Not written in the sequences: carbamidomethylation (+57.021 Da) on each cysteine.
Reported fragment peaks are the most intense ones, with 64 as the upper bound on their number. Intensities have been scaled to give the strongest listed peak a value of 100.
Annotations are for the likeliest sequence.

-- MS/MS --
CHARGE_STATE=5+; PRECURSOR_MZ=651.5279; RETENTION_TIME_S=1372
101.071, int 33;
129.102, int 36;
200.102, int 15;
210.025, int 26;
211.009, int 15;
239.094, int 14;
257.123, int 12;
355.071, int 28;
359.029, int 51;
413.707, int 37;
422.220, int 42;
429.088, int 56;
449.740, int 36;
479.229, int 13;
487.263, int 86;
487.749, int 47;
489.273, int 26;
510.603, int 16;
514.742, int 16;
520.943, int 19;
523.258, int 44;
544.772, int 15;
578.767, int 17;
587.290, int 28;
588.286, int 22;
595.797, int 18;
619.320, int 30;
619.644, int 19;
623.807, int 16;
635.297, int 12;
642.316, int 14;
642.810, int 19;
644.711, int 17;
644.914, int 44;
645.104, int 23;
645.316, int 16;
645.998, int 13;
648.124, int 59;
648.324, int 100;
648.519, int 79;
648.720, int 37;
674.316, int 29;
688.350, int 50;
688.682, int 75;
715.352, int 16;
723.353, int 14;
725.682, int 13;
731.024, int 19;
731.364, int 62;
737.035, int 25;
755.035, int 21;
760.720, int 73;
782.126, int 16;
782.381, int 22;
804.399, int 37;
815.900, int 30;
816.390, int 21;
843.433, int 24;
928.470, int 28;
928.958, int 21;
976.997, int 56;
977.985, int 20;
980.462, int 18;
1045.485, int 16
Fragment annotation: immonium Q (101.071), int. AQ (200.102), int. QQ (257.123), b7-NH3++ (413.707), b7++ (422.220), y8-H2O++ (449.740), b8-NH3++ (479.229), y9++ (487.263), b9-NH3++ (514.742), b9++ (523.258), y10++ (544.772), b10-NH3++ (578.767), b10++ (587.290), y11++ (588.286), y18+++ (619.320), y12++ (623.807), b11-H2O++ (642.316), b11-NH3++ (642.810), prec-NH3^5 (648.124), prec-NH3^5 M+1 (648.324), prec-NH3^5 M+2 (648.519), prec-NH3^5 M+3 (648.720), y14++ (723.353), y21+++ (737.035), y22+++ (760.720), y23+++ (804.399), y16++ (815.900), b7 (843.433), y18++ (928.470), y19++ (976.997)
Sequences that fit: {"KARTEEQMAQQPPKGQAQASN(+0.98)GAERRSQGL": 0.90}
Mods: deamidation on N21; Elemental formula: C131H221N47O48S; Monoisotopic mass: 3252.6018 Da; Explained intensity: 54%; Bond coverage: 12 of 29; Protein's organism: Homo sapiens; Measured neutral mass: 3252.603 Da; Stretches of unproven order: K1-Q7, P13-K14, G15-Q16, A17-Q18, G22-L30

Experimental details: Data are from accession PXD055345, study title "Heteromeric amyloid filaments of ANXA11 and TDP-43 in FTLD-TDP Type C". The sample is from Homo sapiens. The peptides come from proteins digested with chymotrypsin. The peptide ions were fragmented by HCD; the mass spectrometer was Q Exactive Plus.